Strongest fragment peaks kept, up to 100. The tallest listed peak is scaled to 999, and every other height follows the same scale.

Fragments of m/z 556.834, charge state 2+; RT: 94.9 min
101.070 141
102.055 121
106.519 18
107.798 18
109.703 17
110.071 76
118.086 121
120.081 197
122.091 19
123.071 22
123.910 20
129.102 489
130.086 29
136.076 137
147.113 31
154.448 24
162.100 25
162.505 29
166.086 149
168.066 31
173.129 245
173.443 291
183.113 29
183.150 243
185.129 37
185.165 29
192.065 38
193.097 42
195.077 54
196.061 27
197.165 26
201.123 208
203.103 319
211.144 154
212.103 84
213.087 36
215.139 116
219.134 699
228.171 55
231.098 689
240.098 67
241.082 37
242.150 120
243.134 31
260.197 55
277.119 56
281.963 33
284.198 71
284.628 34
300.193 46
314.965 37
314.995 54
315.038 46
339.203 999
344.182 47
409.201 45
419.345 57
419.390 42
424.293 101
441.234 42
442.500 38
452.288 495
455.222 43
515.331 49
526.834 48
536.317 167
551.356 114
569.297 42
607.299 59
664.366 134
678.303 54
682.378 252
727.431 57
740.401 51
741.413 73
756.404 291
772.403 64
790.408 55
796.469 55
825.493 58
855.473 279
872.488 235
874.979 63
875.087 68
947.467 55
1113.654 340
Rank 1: TEIPLQLVTV
Reliability: 99%
Chemical formula: C51H89N11O16
Calculated mass: 1111.6489 Da
Bonds covered: 6 of 9
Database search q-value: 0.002
Observed mass: 1111.653 Da
Order not fixed by the main ion series: T1-E2, L5-Q6, L7-V8
Fragment annotation:
* 101.07 = Q immonium
* 102.06 = E immonium
* 118.09 = y1+
* 201.12 = y2-H2O+
* 203.10 = a2+
* 213.09 = b2-H2O+
* 219.13 = y2+
* 231.10 = b2+
* 300.19 = y3-H2O+
* 339.20 = PLQ internal
* 344.18 = b3+
* 441.23 = b4+
* 452.29 = IPLQ internal
* 551.36 = PLQLV internal
* 664.37 = b6-H2O+
* 682.38 = b6+

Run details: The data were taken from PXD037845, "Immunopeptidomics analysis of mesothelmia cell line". The sample was sourced from Homo sapiens. Digestion enzyme: none used. Run on Orbitrap Fusion.